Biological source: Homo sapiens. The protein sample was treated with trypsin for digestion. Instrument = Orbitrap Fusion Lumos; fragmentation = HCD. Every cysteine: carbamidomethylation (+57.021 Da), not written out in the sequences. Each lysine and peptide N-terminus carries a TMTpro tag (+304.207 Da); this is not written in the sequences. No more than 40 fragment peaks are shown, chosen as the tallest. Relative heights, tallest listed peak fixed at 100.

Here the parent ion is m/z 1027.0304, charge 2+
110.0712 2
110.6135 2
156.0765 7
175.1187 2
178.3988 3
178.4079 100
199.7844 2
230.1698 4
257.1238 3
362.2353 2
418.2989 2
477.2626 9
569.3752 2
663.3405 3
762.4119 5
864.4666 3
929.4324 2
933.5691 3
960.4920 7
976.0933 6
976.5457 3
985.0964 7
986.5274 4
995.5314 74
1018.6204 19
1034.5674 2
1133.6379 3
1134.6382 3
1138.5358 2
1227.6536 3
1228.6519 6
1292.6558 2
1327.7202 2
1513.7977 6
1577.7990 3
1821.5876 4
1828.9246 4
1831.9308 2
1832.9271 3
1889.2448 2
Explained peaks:
y1: 175.12
b1: 362.24
b2: 477.26
y5: 569.38
b3: 663.34
b4: 762.41
y12-64: 1227.65
Rank 1: GDWVSCGAM(ox)LSPLLAR - 90%
Modifications: oxidation on M9
Formula: C83[13C]7H146N22[15N]2O26S2
Calculated mass: 2052.0457 Da
Error: +0.3 ppm
Explained intensity: 8%
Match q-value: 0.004
Protein match: Ectonucleoside triphosphate diphosphohydrolase 7 (ENTPD7, Q9NQZ7)
Protein positions: 377-392
Precursor neutral mass: 2052.046 Da